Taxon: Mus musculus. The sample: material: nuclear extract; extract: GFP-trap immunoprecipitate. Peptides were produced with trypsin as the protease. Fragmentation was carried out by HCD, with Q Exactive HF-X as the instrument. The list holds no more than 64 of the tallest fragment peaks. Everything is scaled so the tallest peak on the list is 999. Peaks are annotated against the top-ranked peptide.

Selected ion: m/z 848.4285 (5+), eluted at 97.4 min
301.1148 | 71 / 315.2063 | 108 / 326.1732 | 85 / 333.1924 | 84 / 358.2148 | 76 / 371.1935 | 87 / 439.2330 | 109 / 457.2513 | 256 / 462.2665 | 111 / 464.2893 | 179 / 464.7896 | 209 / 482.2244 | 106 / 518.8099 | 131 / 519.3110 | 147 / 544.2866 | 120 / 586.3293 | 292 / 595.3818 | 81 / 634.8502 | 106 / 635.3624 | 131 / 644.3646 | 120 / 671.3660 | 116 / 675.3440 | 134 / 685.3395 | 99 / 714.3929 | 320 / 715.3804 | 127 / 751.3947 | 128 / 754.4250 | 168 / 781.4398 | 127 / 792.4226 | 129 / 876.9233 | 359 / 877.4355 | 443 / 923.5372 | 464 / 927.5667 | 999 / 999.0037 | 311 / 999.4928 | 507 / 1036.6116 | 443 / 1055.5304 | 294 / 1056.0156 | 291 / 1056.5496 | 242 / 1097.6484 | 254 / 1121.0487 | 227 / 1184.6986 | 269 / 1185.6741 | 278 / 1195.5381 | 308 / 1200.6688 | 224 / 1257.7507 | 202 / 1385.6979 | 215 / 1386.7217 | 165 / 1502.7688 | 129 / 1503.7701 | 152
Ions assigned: 301.1148 -> int(QDG), 326.1732 -> int(IPD), 333.1924 -> int(FKG), 358.2148 -> int(PFL), 457.2513 -> y5, 544.2866 -> y6, 754.4250 -> y8, 876.9233 -> b16 2+, 999.0037 -> b18 2+, 1055.5304 -> b19 2+, 1056.0156 -> y21-H2O 2+, 1121.0487 -> b20 2+, 1385.6979 -> y14
Proposed peptide: RPQDGAFFKGPAYPGYPFLMIPDLSSPYLSNGPLSPGGAR (uncertain, 60%)
Precursor neutral mass: 4237.106 Da